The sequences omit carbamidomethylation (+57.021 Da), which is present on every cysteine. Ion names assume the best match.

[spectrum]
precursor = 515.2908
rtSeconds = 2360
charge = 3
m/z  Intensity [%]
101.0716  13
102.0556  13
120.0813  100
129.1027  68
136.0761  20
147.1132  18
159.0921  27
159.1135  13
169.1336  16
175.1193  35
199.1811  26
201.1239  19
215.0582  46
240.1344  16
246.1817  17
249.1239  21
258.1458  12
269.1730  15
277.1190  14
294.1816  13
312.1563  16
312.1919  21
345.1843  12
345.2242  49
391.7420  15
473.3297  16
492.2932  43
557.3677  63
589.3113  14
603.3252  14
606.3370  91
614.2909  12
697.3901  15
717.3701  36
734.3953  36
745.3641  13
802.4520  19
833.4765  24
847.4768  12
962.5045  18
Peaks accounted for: y1+ (175.1193), y3+ (345.2242), y4+ (492.2932), y5+ (606.3370), y6+ (734.3953), y7+ (847.4768), y8+ (962.5045), b2+ (258.1458), b6+ (697.3901), y5-NH3+ (589.3113), y6-NH3+ (717.3701), b2-H2O+ (240.1344), int PVD (312.1563), Imm-Q (101.0716), Imm-E (102.0556), Imm-F (120.0813)
Best match: KEKPVDLQNFGLR
Probability: 99%
Chemical formula: C69H114N20O20 | Intensity explained: 49% | Cleavage: one end was not made by the enzyme | Stretches of unproven order: K1-E2, K3-V5, G11-L12

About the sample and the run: Sample details: material: SDS-PAGE gel band of immunoprecipitate; treatment: immunoprecipitation with monoclonal antibody; extract: antibody pull-down, in-gel digest. The proteins underwent trypsin digestion. The peptide ions were fragmented by HCD.